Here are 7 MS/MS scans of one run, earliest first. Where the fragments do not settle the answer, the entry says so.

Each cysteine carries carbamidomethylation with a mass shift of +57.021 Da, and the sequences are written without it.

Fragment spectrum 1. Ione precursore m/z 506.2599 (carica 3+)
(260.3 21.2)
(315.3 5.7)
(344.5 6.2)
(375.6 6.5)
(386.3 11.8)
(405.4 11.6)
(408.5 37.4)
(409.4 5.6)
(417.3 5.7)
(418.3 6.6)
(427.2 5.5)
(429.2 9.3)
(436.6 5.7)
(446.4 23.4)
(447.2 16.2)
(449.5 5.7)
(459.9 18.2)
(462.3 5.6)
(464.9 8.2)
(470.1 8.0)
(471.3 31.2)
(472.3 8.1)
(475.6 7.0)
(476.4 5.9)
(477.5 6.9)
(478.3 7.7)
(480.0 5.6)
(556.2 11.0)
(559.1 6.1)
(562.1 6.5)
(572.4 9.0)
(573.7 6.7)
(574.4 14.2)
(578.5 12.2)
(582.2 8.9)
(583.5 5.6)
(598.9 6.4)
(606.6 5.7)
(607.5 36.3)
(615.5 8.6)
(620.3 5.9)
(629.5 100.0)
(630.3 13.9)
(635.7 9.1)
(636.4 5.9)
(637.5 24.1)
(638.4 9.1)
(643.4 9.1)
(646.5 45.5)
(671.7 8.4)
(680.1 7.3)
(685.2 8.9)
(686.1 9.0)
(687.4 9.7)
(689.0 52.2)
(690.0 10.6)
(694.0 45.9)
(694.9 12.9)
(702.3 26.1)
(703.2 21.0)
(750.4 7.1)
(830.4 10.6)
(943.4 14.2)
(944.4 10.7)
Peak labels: 260.3 -> y2+ | 408.5 -> y7++ | 943.4 -> y8+ | 572.4 -> y10++ | 694.0 -> y12++ | 702.3 -> b6+ | 629.5 -> b11++ | 556.2 -> b5-H2O+ | 944.4 -> y8+ iso1
Rank 1: EEDEAKARQEALK (uncertain, 55%)

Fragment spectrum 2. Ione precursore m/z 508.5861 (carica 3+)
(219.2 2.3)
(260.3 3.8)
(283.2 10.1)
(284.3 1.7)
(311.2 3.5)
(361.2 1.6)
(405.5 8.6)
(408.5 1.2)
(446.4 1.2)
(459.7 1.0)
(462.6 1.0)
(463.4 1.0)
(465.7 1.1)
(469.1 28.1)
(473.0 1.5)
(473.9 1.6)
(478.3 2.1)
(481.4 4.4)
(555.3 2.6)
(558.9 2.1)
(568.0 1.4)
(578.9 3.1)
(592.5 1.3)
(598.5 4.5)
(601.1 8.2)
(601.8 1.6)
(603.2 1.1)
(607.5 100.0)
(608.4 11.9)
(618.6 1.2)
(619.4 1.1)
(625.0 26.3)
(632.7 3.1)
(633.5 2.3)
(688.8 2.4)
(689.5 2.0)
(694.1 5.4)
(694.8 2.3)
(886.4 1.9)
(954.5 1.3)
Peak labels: none
Rank 1: unassigned

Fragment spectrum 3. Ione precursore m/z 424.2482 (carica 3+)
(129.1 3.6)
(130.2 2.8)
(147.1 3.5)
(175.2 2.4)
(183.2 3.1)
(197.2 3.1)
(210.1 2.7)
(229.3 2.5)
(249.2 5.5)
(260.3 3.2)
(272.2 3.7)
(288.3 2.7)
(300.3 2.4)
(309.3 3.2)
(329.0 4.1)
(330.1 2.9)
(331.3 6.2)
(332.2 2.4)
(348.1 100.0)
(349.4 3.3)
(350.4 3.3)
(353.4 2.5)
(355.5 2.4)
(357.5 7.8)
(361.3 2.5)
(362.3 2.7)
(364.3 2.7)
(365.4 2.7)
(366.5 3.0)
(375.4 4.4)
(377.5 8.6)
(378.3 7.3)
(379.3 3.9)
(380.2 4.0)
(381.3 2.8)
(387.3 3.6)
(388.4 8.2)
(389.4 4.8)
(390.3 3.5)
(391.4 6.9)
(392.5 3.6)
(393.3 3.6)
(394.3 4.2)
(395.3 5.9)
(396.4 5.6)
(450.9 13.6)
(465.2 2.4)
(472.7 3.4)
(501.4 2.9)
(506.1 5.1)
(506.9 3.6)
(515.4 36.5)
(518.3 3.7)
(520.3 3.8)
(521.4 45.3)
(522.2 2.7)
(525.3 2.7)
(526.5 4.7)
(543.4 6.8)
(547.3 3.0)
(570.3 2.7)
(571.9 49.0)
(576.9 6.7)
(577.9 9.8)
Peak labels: 175.2 -> y1+ | 377.5 -> y6++ | 450.9 -> y7++ | 515.4 -> y8++ | 571.9 -> y9++ | 518.3 -> b4+
Rank 1: KIEFPLPDRR (secure, 98%)

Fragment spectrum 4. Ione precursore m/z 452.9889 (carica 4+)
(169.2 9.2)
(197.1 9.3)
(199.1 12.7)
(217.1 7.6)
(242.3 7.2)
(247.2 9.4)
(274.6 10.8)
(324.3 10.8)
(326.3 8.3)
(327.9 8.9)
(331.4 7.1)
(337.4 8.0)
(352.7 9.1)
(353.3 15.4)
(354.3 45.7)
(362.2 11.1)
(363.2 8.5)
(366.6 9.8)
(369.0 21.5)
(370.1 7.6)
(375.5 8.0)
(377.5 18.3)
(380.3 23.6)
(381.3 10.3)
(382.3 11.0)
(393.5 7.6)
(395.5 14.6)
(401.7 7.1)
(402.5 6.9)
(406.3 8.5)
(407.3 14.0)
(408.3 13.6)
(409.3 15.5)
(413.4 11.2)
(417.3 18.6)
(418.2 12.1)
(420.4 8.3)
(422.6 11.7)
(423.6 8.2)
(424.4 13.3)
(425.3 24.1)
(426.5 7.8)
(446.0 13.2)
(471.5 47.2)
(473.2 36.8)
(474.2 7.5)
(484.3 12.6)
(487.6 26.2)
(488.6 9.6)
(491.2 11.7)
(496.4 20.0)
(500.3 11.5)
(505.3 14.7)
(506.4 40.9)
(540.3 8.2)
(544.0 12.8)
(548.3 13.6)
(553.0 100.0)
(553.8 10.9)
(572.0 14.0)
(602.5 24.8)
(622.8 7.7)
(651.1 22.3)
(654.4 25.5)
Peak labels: 413.4 -> y3+ | 484.3 -> y4+ | 654.4 -> y6+ | 446.0 -> y8++ | 496.4 -> y9++ | 331.4 -> y9+++ | 553.0 -> y10++ | 602.5 -> y11++ | 651.1 -> y12++ | 506.4 -> y14+++ | 380.3 -> b3+
Rank 1: EYSEPVLTHVGIAHTR (probable, 95%)

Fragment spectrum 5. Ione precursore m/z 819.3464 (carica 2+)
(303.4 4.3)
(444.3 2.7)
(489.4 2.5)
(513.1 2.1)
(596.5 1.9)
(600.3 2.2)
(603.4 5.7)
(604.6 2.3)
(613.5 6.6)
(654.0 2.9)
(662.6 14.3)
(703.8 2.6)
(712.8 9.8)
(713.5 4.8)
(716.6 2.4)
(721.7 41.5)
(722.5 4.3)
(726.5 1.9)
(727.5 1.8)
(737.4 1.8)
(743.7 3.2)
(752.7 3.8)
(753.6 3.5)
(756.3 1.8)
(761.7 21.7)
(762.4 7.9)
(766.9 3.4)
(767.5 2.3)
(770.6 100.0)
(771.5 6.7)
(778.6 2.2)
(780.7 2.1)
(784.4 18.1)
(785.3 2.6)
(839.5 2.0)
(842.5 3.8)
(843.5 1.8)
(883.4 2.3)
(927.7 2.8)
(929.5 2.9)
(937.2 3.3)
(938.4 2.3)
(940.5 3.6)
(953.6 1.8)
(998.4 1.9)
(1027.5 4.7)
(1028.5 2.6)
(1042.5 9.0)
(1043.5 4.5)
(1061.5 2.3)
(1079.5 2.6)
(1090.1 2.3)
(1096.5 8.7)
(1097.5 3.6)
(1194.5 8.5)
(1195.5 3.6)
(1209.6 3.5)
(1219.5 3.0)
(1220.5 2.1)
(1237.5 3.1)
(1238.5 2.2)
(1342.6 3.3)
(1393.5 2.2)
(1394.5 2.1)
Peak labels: none
Rank 1: no confident match

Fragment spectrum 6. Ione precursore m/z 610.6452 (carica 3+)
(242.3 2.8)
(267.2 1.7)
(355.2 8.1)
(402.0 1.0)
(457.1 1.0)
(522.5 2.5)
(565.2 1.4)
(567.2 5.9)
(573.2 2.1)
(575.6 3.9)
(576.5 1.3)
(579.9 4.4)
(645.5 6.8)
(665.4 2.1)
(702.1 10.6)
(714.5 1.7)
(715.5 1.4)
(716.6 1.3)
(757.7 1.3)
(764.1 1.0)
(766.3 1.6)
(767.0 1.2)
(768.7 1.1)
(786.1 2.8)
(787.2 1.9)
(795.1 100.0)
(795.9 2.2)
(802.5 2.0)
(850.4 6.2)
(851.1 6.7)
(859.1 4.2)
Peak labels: 665.4 -> y6+ | 522.5 -> y9++ | 579.9 -> y10++ | 645.5 -> y11++ | 702.1 -> y12++ | 795.1 -> y14++ | 859.1 -> y15++ | 573.2 -> y15+++
Rank 1: LQGELMDLQHGSNFLK (secure, 98%)

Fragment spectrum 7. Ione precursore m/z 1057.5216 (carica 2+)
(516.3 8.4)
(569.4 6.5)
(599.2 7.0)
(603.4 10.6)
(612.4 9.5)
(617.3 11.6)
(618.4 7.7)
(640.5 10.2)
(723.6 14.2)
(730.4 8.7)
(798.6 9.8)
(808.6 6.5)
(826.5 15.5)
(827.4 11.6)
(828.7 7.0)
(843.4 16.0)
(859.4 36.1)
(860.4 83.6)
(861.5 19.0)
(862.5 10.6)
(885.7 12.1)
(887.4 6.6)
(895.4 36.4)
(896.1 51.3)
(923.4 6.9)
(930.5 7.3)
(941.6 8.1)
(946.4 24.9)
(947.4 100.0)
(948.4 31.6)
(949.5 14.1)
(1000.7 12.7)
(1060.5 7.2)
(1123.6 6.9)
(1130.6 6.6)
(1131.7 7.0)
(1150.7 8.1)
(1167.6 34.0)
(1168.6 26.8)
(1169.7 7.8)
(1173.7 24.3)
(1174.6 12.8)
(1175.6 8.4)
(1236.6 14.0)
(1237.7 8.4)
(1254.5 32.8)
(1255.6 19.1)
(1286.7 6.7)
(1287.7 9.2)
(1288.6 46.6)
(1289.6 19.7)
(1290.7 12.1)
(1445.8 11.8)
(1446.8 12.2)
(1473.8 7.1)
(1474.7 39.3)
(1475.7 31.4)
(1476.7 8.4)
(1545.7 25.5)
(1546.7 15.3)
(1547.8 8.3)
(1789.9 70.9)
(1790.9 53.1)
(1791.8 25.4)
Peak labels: none
Rank 1: no confident match

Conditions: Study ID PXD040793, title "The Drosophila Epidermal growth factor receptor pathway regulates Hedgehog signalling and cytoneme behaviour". Taxonomy: Drosophila melanogaster. Larvae expressing UAS-Ihog-RFP or UAS-RFP (act-Gal4, Gal80ts, 18 h); RFP-Trap agarose immunoprecipitation; single SDS-PAGE gel slice, in-gel trypsin digestion; nanoLC C18 150 min gradient; LTQ-Orbitrap Velos DDA top20 CID. Recorded for this sample: material: whole larvae; genotype: act-Gal4, Gal80ts > UAS-Ihog-RFP; treatment: RFP-Trap pull-down of Ihog-RFP; time: 18 h transgene expression; extract: RFP-Trap immunoprecipitate. The digestion used trypsin. For these measurements the instrument was LTQ Orbitrap Velos and fragmentation was done by CID. Expect fragment mass errors of up to 0.5 m/z.